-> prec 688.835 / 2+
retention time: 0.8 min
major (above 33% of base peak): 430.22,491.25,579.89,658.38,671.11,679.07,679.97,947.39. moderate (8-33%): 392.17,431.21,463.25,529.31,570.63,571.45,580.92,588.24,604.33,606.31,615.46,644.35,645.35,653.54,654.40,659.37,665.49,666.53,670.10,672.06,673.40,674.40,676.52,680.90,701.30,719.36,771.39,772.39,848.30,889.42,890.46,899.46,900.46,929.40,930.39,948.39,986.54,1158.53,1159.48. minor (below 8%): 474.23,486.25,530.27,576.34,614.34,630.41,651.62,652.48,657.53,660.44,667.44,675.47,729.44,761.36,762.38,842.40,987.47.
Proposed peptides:
1. FAN[Deamidated]GSGAIEVPADK, 95%
Modified residues: deamidation on N3; Molecular formula: C60H93N15O22; Calculated mass: 1375.6620 Da; Share of listed intensity explained: 49%; Bonds covered: 9 of 13; Stretches of unproven order: N3-G4, P11-K14
Matched peaks: y4 = 430.22, y4+i = 431.21, y5 = 529.31, y5+i = 530.27, y12²⁺ = 579.89, b7-H2O = 588.24, b7 = 606.31, y13²⁺ = 615.46, y6 = 658.38, y6+i = 659.37, b8-H2O = 701.30, b8 = 719.36, y7 = 771.39, y7+i = 772.39, y8 = 842.40, b9 = 848.30, y9 = 899.46, y9+i = 900.46, b10-H2O = 929.40, b10 = 947.39, b10+i = 948.39, y10 = 986.54, y10+i = 987.47, y12 = 1158.53, y12+i = 1159.48

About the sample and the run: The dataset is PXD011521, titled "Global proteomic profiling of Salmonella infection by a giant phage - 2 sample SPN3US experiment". The study profiles the proteome of Salmonella enterica serovar Typhimurium cells infected with the giant phage SPN3US. It compares them with an uninfected culture at 20 minutes post infection. Each sample's gel lane was cut into six slices that were analysed separately. Proteins were proteolysed with trypsin. Acquisition instrument: LTQ Orbitrap Velos. Fragment tolerance: 0.5 m/z.